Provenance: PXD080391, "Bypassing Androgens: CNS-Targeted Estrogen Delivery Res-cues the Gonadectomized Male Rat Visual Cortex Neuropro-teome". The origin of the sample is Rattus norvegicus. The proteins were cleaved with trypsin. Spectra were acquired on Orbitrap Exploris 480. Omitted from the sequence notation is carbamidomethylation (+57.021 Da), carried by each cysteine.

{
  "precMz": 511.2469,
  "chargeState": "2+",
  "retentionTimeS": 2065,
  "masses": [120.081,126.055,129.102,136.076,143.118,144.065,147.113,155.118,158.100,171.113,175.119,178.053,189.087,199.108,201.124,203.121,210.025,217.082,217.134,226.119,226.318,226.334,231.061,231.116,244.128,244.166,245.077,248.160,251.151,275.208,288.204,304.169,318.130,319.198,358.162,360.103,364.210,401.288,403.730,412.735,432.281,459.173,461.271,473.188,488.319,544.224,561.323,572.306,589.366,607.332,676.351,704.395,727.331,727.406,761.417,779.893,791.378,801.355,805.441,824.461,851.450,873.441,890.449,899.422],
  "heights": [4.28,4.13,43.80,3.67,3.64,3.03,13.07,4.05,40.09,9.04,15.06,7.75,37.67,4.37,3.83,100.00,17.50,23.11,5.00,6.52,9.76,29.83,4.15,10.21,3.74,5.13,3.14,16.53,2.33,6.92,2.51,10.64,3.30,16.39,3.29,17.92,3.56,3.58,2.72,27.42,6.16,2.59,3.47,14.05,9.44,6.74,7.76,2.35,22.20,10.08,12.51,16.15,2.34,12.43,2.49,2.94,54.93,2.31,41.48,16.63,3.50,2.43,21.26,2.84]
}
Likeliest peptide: MVDDELATK
Match confidence: 99%
Modifications: none; Formula: C42H72N10O17S; Monoisotopic mass: 1020.4798 Da; Bond coverage: 8 of 8; Protein: Ac1164 (Pdhx, Q7TQ85); Protein positions: 515-523; Protein's organism: Rattus norvegicus; Measured neutral mass: 1020.479 Da; Stretches of unproven order: none
Annotated peaks: y1-H2O at 129.102 | y1 at 147.113 | a2 at 203.121 | b2 at 231.116 | y2 at 248.160 | y3 at 319.198 | DEL internal at 358.162 | DDE internal at 360.103 | y4 at 432.281 | VDDE internal at 459.173 | DDEL internal at 473.188 | y5 at 561.323 | y6 at 676.351 | y7 at 791.378 | y8 at 890.449